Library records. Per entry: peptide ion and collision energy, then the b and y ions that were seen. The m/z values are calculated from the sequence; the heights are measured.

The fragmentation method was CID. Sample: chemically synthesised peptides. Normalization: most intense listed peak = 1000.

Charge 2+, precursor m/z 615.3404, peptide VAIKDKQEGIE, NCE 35
{261.145, 28} "y2+"
{264.163, 2} "b5++"
{284.197, 52} "b3+"
{318.166, 85} "y3+"
{328.211, 18} "b6++"
{352.185, 5} "y6++"
{392.240, 27} "b7++"
{412.292, 43} "b4+"
{447.209, 51} "y4+"
{456.761, 332} "b8++"
{473.746, 123} "y8++"
{485.272, 81} "b9++"
{527.319, 560} "b5+"
{530.288, 733} "y9++"
{541.814, 1000} "b10++"
{565.806, 284} "y10++"
{575.267, 91} "y5+"
{655.414, 93} "b6+"
{703.362, 174} "y6+"
{783.472, 118} "b7+"
{818.389, 568} "y7+"
{912.515, 830} "b8+"
{946.484, 336} "y8+"
{969.536, 106} "b9+"
{1059.568, 140} "y9+"
{1082.620, 125} "b10+"
{1130.605, 20} "y10+"

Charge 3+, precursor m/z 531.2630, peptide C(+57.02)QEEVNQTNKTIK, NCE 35
{147.113, 1} "y1+"
{181.126, 28} "y3++"
{245.173, 5} "y4++"
{260.197, 19} "y2+"
{289.096, 96} "b2+"
{302.195, 7} "y5++"
{352.719, 16} "y6++"
{361.245, 28} "y3+"
{416.748, 41} "y7++"
{418.139, 46} "b3+"
{473.769, 133} "y8++"
{489.340, 256} "y4+"
{523.304, 165} "y9++"
{547.182, 57} "b4+"
{587.825, 276} "y10++"
{603.382, 62} "y5+"
{616.272, 3} "b10++"
{646.250, 41} "b5+"
{652.346, 1000} "y11++"
{666.796, 32} "b11++"
{704.430, 86} "y6+"
{716.376, 73} "y12++"
{723.338, 81} "b12++"
{760.293, 17} "b6+"
{832.489, 25} "y7+"
{888.352, 10} "b7+"
{946.532, 14} "y8+"
{989.399, 1} "b8+"
{1045.600, 5} "y9+"
{1103.442, 4} "b9+"
{1231.537, 1} "b10+"
{1332.585, 1} "b11+"

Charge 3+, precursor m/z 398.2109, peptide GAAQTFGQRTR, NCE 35
{129.066, 134} "b2+"
{175.119, 37} "y1+"
{200.103, 146} "b3+"
{276.167, 6} "y2+"
{280.667, 12} "y4++"
{309.178, 39} "y5++"
{328.162, 49} "b4+"
{382.712, 145} "y6++"
{429.209, 32} "b5+"
{432.268, 3} "y3+"
{433.236, 212} "y7++"
{459.233, 27} "b9++"
{497.265, 431} "y8++"
{509.757, 23} "b10++"
{532.783, 1000} "y9++"
{560.326, 8} "y4+"
{568.302, 12} "y10++"
{576.278, 7} "b6+"
{617.348, 2} "y5+"
{633.299, 8} "b7+"
{761.358, 4} "b8+"

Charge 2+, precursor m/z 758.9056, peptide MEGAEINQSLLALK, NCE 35
{260.197, 59} "y2+"
{261.090, 72} "b2+"
{318.112, 95} "b3+"
{331.234, 155} "y3+"
{389.149, 79} "b4+"
{444.318, 156} "y4+"
{500.314, 89} "y9++"
{518.192, 126} "b5+"
{557.402, 73} "y5+"
{564.835, 18} "y10++"
{600.353, 9} "y11++"
{628.864, 120} "y12++"
{631.276, 196} "b6+"
{644.434, 204} "y6+"
{693.385, 90} "y13++"
{745.319, 31} "b7+"
{772.493, 161} "y7+"
{873.377, 59} "b8+"
{886.536, 1000} "y8+"
{960.409, 27} "b9+"
{999.620, 656} "y9+"
{1073.493, 89} "b10+"
{1128.662, 519} "y10+"
{1186.577, 142} "b11+"
{1199.699, 62} "y11+"
{1256.721, 380} "y12+"
{1257.614, 219} "b12+"
{1370.698, 120} "b13+"
{1385.763, 18} "y13+"

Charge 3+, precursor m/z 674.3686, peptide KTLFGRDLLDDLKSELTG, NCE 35
{230.150, 8} "b2+"
{274.166, 1} "b5++"
{290.171, 8} "y3+"
{343.234, 7} "b3+"
{352.216, 5} "b6++"
{374.216, 1} "y7++"
{409.730, 43} "b7++"
{419.214, 3} "y4+"
{489.243, 5} "y9++"
{490.302, 12} "b4+"
{506.246, 12} "y5+"
{545.785, 8} "y10++"
{547.324, 4} "b5+"
{580.327, 171} "b10++"
{602.327, 12} "y11++"
{637.841, 302} "b11++"
{659.840, 12} "y12++"
{694.383, 152} "b12++"
{703.425, 54} "b6+"
{737.891, 10} "y13++"
{747.425, 110} "y7+"
{758.430, 109} "b13++"
{766.402, 81} "y14++"
{818.452, 27} "b7+"
{839.936, 173} "y15++"
{862.452, 97} "y8+"
{866.467, 122} "b15++"
{896.478, 433} "y16++"
{923.009, 389} "b16++"
{931.536, 21} "b8+"
{947.002, 1000} "y17++"
{973.533, 24} "b17++"
{977.479, 60} "y9+"
{1044.620, 10} "b9+"
{1090.563, 15} "y10+"
{1159.647, 22} "b10+"
{1203.647, 19} "y11+"
{1274.674, 9} "b11+"
{1318.674, 2} "y12+"
{1387.758, 18} "b12+"
{1474.775, 1} "y13+"
{1515.853, 1} "b13+"
{1531.796, 1} "y14+"
{1678.865, 1} "y15+"